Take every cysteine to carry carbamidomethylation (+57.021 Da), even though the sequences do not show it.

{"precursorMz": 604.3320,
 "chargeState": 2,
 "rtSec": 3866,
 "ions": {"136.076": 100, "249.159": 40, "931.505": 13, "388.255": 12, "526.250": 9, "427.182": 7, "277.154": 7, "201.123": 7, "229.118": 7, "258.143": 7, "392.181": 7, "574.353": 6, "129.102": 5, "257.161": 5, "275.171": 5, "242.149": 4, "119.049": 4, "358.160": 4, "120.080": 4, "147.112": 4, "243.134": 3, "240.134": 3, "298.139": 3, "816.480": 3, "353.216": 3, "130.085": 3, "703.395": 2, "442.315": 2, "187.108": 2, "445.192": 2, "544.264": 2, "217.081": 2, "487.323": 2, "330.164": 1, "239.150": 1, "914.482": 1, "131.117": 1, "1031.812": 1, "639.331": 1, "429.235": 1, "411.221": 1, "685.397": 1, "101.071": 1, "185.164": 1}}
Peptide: YLDLESVLQK
Reliability: 99%
Modified residues: none; Elemental formula: C55H90N12O18; Calculated mass: 1206.6496 Da; Precursor mass error: -0.1 ppm; Bonds covered: 8 of 9; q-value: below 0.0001; Source protein: Chaperone protein ClpB (clpB, A0AA87TF51)
Peak assignments: 136.076 -> Imm-Y, 249.159 -> a2, 931.505 -> y8, 388.255 -> y3, 277.154 -> b2, 201.123 -> internal-LD-CO, 229.118 -> internal-LD, 258.143 -> y2-NH3, 392.181 -> b3, 574.353 -> y5, 129.102 -> y1-H2O, 257.161 -> y2-H2O, 275.171 -> y2, 242.149 -> internal-LQ, 358.160 -> internal-DLE, 147.112 -> y1, 243.134 -> internal-LE, 816.480 -> y7, 130.085 -> y1-NH3, 703.395 -> y6, 187.108 -> internal-SV, 445.192 -> internal-DLES, 217.081 -> internal-ES, 487.323 -> y4, 330.164 -> internal-LES, 914.482 -> y8-NH3, 429.235 -> internal-LESV, 101.071 -> Imm-Q

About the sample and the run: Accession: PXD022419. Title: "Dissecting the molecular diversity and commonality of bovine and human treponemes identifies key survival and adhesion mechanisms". Recorded for this sample: material: cell pellet. The digesting enzyme was trypsin. Spectrometer: Q Exactive.